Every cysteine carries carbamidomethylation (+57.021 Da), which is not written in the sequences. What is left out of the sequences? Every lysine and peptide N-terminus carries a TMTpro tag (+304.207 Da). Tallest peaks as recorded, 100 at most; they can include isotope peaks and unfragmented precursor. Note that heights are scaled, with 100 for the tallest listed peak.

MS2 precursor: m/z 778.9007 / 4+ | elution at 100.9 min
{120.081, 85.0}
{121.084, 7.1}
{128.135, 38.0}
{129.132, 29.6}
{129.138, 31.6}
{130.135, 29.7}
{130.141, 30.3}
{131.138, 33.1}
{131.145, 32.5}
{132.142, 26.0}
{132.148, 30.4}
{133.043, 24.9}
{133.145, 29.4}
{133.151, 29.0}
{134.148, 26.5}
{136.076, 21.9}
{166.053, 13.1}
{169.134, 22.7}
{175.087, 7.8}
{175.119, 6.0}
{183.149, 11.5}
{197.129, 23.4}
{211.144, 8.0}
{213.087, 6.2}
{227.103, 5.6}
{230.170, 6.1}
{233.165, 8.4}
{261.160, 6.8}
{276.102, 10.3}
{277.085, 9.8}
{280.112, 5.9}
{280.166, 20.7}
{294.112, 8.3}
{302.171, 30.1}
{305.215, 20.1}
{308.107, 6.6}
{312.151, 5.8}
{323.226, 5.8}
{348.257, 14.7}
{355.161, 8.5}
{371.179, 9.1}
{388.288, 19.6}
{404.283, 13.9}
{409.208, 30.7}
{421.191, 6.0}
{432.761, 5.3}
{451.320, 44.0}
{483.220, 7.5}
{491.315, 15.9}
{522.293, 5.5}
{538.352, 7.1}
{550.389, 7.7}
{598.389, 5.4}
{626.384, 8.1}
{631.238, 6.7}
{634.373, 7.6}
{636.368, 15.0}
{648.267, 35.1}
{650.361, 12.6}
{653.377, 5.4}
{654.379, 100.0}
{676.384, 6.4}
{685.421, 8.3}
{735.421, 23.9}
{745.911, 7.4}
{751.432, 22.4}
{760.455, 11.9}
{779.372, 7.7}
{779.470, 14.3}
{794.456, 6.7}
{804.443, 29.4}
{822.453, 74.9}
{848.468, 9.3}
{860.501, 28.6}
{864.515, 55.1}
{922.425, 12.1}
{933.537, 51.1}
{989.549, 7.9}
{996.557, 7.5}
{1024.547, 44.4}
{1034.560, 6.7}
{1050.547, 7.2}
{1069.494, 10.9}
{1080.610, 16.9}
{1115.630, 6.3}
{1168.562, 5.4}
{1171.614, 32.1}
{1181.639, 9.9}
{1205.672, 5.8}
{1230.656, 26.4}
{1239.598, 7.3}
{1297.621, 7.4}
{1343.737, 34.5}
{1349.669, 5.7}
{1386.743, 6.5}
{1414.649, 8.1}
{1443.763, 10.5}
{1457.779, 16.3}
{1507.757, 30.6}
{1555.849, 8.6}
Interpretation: VSYPLCFIFSSPLGCKPEQQM(ox)
P(correct): 99%
Close rivals: none
Matched intensity: 56%
Backbone bonds with an ion: 12 of 20
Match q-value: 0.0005
Protein: Glia maturation factor beta (Gmfb, Q63228)
Residues whose order the peaks leave open: I8-S11, P12-L13, G14-K16, P17-Q19
Marked peaks: 120.081 is imm(F) | 121.084 is imm(F) isotope | 128.135 is tag reporter | 129.132 is tag reporter | 129.138 is tag reporter | 130.135 is tag reporter | 130.141 is tag reporter | 131.138 is tag reporter | 131.145 is tag reporter | 132.142 is tag reporter | 132.148 is tag reporter | 133.043 is imm(C(cam)) | 133.145 is tag reporter | 133.151 is tag reporter | 134.148 is tag reporter | 136.076 is imm(Y) | 166.053 is y1 | 276.102 is y2-H2O | 277.085 is y2-NH3 | 294.112 is y2 | 305.215 is cleaved tag | 355.161 is internal-PEQ | 404.283 is b1 | 421.191 is internal-LCF | 483.220 is internal-PEQQ | 491.315 is b2 | 626.384 is a3 | 631.238 is y5-NH3 | 636.368 is b3-H2O | 648.267 is y5 | 650.361 is internal-GCK | 654.379 is b3 | 751.432 is b4 | 860.501 is internal-PLGCK | 864.515 is b5 | 996.557 is a6 | 1024.547 is b6 | 1171.614 is b7 | 1297.621 is y8 | 1443.763 is y10-CH4SO | 1507.757 is y10

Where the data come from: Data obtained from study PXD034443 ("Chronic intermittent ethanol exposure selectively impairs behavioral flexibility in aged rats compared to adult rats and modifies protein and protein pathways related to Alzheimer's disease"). Taxon: Rattus norvegicus. Recorded for this sample: material: hippocampus; time: aged (70 weeks old at start); tmt mix: ethanol gavage and water gavage rats; fraction: 1. Cleavage enzyme: trypsin. The mass spectrometer was Q Exactive HF.